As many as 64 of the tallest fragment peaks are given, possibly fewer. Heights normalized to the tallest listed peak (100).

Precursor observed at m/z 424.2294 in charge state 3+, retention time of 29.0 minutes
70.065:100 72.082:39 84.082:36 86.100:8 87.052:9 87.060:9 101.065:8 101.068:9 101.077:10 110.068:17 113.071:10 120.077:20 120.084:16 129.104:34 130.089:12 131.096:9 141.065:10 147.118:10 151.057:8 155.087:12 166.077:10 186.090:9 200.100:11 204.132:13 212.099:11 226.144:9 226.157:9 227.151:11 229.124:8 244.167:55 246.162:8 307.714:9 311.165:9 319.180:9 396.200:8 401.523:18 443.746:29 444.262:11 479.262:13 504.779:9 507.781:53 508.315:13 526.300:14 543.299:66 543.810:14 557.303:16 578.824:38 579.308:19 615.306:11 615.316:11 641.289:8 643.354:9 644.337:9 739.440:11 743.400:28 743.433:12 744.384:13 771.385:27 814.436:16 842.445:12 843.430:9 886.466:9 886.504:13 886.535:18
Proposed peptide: GGAAGAFGRPGGAPK (confident)
Modified residues: none; Formula: C55H87N19O16; Matched intensity: 49%; Cleavages seen: 9 of 14; Protein match: Translation initiation factor IF-2 (infB, A0A2U9PPE5); Taxon: Mycolicibacterium smegmatis; Residues whose order the peaks leave open: G8-R9, G11-A13, P14-K15
Labelled peaks:
ion	m/z
y(2)	244.167
y(6)	526.300
y(8)	739.440
y(9)	886.504
y(9)^2	443.746
y(10)^2	479.262
y(11)^2	507.781
y(12)^2	543.299
y(13)^2	578.824
b(3)	186.090
b(10)	842.445
y(1)-18	129.104
y(1)-17	130.089
y(2)-18	226.157
a(10)	814.436
P immonium	70.065
K-17 immonium	84.082
F immonium	120.084

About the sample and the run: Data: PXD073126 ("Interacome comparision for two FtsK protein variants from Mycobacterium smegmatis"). Organism(s): Mycolicibacterium smegmatis MKD8. Experimental condition: material: cell lysate; genotype: N-terminally truncated FtsK-HaloTag (sFtsK-HT); time: exponential phase (OD600 about 0.8); extract: HaloTag affinity pull-down, on-bead tryptic digest. The digestion used trypsin. These spectra were measured on Synapt XS.